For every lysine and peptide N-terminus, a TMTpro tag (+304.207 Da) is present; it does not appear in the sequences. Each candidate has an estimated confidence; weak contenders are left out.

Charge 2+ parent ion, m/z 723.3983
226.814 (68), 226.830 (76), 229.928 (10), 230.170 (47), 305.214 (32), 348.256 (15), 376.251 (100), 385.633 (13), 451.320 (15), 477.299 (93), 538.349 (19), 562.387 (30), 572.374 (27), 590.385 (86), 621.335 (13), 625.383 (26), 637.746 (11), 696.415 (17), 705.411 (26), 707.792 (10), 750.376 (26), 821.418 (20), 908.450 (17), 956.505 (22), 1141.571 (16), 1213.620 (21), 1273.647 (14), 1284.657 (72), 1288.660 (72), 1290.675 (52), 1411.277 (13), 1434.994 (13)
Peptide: GGAMEASSK, 0.99
Calculated monoisotopic mass: 1444.7841 Da | Mass error: -1.4 ppm | Matched intensity: 19% | Backbone bonds with an ion: 6 of 8 | From protein: DUF4286 domain-containing protein (Bd0698, Q6MPZ0) | Location: 46-54 | Organism: Bdellovibrio bacteriovorus | Measured neutral mass: 1444.782 Da | Residues whose order the peaks leave open: G1-A3
Fragment matches: 305.214 = whole tag, 451.320 = y1, 538.349 = y2, 621.335 = b4, 625.383 = y3, 696.415 = y4, 750.376 = b5, 821.418 = b6, 908.450 = b7, 956.505 = y6

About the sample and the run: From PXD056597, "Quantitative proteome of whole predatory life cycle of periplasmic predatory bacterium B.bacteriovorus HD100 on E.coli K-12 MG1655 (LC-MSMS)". Sample: Bdellovibrio bacteriovorus HD100. Sample details: strain: HD100 and K-12 MG1655; material: cell pellet; genotype: wild type; medium: Ca/HEPES buffer. Digestion was done with trypsin. Analysis was carried out on Orbitrap Fusion Lumos.